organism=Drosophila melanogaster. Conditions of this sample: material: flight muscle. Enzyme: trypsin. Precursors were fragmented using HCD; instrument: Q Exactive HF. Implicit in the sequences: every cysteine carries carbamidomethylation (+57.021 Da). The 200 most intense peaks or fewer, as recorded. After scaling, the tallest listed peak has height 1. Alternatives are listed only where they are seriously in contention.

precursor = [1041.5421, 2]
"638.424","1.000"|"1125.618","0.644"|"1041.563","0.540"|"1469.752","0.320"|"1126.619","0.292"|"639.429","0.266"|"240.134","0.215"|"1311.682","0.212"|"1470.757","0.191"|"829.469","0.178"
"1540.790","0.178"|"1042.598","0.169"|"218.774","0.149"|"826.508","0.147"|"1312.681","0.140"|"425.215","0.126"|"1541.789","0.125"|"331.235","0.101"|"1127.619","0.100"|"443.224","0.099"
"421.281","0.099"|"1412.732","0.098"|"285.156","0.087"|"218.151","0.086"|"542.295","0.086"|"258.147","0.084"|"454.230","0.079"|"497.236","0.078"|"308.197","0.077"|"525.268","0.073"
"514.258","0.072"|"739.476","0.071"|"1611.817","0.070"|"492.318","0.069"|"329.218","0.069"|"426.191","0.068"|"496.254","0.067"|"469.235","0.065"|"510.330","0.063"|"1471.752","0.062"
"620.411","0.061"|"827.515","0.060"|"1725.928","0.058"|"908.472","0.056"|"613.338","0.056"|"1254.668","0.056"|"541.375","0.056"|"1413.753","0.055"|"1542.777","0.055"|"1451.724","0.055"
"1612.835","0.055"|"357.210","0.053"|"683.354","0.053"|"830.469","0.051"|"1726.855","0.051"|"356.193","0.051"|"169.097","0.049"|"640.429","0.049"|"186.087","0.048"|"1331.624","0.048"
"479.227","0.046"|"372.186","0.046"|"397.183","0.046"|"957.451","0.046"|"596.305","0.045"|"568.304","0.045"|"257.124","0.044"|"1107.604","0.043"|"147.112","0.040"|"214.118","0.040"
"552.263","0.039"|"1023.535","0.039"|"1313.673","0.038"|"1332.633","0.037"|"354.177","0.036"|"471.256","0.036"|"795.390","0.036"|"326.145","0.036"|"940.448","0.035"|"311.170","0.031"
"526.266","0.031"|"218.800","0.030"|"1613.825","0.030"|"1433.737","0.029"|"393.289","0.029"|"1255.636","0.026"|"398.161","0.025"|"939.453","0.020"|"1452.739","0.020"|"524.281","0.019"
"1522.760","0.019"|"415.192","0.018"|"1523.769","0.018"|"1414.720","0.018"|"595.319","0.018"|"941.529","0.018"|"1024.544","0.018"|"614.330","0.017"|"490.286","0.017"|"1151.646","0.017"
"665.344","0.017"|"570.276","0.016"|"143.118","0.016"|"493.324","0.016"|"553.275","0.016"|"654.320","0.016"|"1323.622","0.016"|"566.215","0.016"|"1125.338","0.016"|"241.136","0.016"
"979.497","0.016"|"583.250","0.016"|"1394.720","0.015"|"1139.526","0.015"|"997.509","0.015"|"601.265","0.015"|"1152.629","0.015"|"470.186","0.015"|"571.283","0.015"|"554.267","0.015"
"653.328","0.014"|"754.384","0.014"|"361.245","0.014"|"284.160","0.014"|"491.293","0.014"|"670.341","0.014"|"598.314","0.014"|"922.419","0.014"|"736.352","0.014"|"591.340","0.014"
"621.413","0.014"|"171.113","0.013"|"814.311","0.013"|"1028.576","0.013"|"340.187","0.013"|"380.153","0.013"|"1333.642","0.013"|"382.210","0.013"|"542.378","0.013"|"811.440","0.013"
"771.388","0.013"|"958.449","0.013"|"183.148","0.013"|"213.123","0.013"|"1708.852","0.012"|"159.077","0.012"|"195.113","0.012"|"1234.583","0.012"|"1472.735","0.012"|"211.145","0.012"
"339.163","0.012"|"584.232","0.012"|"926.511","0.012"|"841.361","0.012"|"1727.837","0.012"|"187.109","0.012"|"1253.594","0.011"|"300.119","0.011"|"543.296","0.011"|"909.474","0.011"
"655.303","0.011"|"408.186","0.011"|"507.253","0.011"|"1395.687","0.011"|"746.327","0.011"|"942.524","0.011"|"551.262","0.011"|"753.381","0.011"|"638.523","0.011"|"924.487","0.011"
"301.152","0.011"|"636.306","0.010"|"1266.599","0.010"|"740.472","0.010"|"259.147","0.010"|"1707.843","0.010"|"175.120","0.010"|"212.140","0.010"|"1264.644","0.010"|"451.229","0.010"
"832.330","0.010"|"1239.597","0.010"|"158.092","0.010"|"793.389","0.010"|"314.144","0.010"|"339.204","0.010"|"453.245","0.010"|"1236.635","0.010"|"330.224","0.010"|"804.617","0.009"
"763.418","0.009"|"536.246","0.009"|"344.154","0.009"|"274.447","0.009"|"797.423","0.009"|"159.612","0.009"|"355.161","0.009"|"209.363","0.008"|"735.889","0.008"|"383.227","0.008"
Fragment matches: 147.112 is y(1) +K | 218.151 is y(2) +A | 331.235 is y(3) +I | 541.375 is y(5) +PI | 638.424 is y(6) +P | 739.476 is y(7) +T | 826.508 is y(8) +S | 941.529 is y(9) +D | 1028.576 is y(10) +S | 1125.618 is y(11) +P | 1254.668 is y(12) +E | 1311.682 is y(13) +G | 1412.732 is y(14) +T | 1469.752 is y(15) +G | 1540.790 is y(16) +A | 1611.817 is y(17) +A | 187.109 is b(2) +VS | 258.147 is b(3) +A | 357.210 is b(4) +V | 471.256 is b(5) +N | 542.295 is b(6) +A | 613.338 is b(7) +A | 670.341 is b(8) +G | 771.388 is b(9) +T | 957.451 is b(11) +GE | 1107.604 is y(11)-H2O | 1236.635 is y(12)-H2O | 1394.720 is y(14)-H2O | 1395.687 is y(14)-NH3 | 1451.724 is y(15)-H2O | 1522.760 is y(16)-H2O | 797.423 is y(17)-H2O^2+ | 1707.843 is y(18)-H2O | 1708.852 is y(18)-NH3 | 169.097 is b(2)-H2O | 240.134 is b(3)-H2O | 339.204 is b(4)-H2O | 453.245 is b(5)-H2O | 454.230 is b(5)-NH3 | 524.281 is b(6)-H2O | 525.268 is b(6)-NH3 | 595.319 is b(7)-H2O | 596.305 is b(7)-NH3 | 653.328 is b(8)-NH3 | 753.381 is b(9)-H2O | 754.384 is b(9)-NH3 | 939.453 is b(11)-H2O | 940.448 is b(11)-NH3 | 329.218 is a(4) | 143.118 is internal AV-CO | 158.092 is internal NA-CO | 159.077 is internal SA | 171.113 is internal AV | 183.148 is internal PI-CO | 186.087 is internal NA | 195.113 is internal PP | 211.145 is internal PI | 214.118 is internal VN | 257.124 is internal NAA | 285.156 is internal AVN | 300.119 is internal PSD | 301.152 is internal AAGT | 308.197 is internal PPI | 356.193 is internal AVNA | 372.186 is internal SAVN | 421.281 is internal PPII | 492.318 is internal PPIIA | 241.136 is b(3)-H2O M+1 | 259.147 is b(3) M+1 | 330.224 is a(4) M+1 | 493.324 is internal PPIIA M+1 | 526.266 is b(6)-NH3 M+1 | 542.378 is y(5) M+1 | 543.296 is b(6) M+1 | 639.429 is y(6) M+1 | 640.429 is y(6) M+2 | 740.472 is y(7) M+1 | 827.515 is y(8) M+1 | 942.524 is y(9) M+1 | 958.449 is b(11) M+1 | 1126.619 is y(11) M+1 | 1127.619 is y(11) M+2 | 1312.681 is y(13) M+1 | 1452.739 is y(15)-H2O M+1 | 1470.757 is y(15) M+1 | 1471.752 is y(15) M+2 | 1523.769 is y(16)-H2O M+1 | 1541.789 is y(16) M+1
Candidate sequences:
#1 VSAVNAAGTGEPSDSTPPIIAK - 0.99
Elemental formula: C89H148N24O33
Calculated monoisotopic mass: 2081.0641 Da
Precursor mass error: +2.7 ppm
Matched intensity: 63%
From protein: Bent, isoform F (bt, D1YSG0)
Protein's organism: Drosophila melanogaster
Neutral mass: 2081.070 Da
Order not shown by the fragments: V1-S2, P18-I19